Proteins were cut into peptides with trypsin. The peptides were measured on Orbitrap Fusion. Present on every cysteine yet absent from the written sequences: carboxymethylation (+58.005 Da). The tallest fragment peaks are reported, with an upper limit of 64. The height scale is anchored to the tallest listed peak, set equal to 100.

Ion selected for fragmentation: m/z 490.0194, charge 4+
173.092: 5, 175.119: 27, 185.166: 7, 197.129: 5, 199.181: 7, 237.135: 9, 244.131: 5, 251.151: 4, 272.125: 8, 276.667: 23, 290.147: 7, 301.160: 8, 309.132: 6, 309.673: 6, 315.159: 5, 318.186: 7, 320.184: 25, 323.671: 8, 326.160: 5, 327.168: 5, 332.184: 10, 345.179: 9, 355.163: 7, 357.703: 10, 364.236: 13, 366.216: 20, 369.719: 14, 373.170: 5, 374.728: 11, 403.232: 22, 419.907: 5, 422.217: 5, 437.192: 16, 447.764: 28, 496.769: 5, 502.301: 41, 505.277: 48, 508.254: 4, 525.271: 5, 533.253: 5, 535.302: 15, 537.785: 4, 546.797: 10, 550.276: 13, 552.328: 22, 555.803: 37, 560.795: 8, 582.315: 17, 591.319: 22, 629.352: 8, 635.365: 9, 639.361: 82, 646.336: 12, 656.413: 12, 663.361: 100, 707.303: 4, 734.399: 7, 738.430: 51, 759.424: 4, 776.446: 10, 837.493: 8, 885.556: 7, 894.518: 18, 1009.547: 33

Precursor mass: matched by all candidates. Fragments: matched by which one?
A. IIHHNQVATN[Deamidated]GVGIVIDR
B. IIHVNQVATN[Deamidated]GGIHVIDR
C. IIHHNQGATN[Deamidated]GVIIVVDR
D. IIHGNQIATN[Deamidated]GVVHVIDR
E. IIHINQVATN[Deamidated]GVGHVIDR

D
Number of matched b and y ions: 6 for A, 7 for B, 4 for C, 21 for D and 7 for E.

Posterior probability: 99%
Peak assignments: 173.092 is int. AT, 175.119 is y1+, 199.181 is a2+, 237.135 is int. VH, 251.151 is int. IH, 272.125 is int. N[Deamidated]GV, 290.147 is y2+, 309.132 is int. HGN, 320.184 is y5++, 323.671 is b6-NH3++, 332.184 is b6++, 364.236 is b3+, 369.719 is y6++, 403.232 is y3+, 422.217 is int. IHGN, 437.192 is int. HGNQ, 447.764 is y8++, 496.769 is y9-NH3++, 502.301 is y4+, 505.277 is y9++, 535.302 is b5+, 546.797 is y10-H2O++, 555.803 is y10++, 560.795 is b11++, 582.315 is y11-H2O++, 591.319 is y11++, 635.365 is a6+, 639.361 is y5+, 646.336 is b6-NH3+, 663.361 is b6+, 738.430 is y6+, 759.424 is b7-NH3+, 776.446 is b7+, 837.493 is y7+, 894.518 is y8+, 1009.547 is y9+